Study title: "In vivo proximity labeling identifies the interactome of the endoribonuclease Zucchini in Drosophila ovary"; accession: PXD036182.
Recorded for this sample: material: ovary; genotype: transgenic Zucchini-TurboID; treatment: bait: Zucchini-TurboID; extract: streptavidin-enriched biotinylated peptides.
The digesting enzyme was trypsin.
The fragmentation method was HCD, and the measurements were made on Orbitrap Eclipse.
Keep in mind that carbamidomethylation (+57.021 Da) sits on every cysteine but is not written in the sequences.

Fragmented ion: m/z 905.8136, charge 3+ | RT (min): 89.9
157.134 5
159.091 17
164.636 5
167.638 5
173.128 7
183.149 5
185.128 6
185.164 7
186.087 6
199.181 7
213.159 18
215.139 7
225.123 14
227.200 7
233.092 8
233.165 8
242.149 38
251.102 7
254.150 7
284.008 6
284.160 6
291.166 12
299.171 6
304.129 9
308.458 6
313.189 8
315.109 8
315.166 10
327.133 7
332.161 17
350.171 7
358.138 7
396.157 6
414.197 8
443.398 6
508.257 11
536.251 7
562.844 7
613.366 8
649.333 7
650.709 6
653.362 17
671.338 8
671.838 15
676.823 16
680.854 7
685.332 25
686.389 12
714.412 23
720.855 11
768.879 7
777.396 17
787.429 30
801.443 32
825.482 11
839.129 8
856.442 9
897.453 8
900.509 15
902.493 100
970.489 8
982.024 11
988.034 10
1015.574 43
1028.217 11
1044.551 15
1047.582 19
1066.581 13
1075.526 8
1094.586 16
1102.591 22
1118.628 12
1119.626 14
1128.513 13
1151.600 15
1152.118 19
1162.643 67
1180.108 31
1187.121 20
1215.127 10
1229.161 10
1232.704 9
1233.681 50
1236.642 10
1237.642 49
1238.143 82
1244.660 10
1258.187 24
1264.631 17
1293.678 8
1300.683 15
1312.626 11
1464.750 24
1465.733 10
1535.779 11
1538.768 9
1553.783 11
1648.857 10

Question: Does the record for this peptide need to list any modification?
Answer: None to report.

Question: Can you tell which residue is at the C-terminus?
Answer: P, that is, proline.

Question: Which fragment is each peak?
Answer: AL-CO internal 157.134 | AL internal 185.128 | QG internal 186.087 | IT internal 215.139 | b_2-NH3 225.123 | b_2 242.149 | b_3 299.171 | b_4 414.197 | y_5 613.366 | b_12-NH3++ 676.823 | b_12++ 685.332 | y_6 714.412 | b_14-NH3++ 768.879 | b_14++ 777.396 | y_7 801.443 | y_8 902.493 | y_17++ 988.034 | y_9 1015.574 | y_10 1162.643 | y_11 1233.681 | y_22++ 1237.642 | y_22++ 13C 1238.143 | b_23++ 1300.683 | b_14-H2O 1535.779 | b_14 1553.783

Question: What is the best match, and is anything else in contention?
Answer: {"LQGDVNNLQRCALAFITSTLRLDP": "near certain"}

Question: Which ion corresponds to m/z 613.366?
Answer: m/z 613.366 is labelled y_5, which refers to the last 5 residues (LRLDP), charge 1+.

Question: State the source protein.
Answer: HEAT repeat-containing protein 6 (EG:34F3.4, O77435), residues 1022 to 1045; number of other genes with the same peptide: 1.

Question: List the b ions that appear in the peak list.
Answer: b2, b3, b4, b12, b14 and b23.

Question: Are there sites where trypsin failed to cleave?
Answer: Number missed: 2, directly after R10 and R21.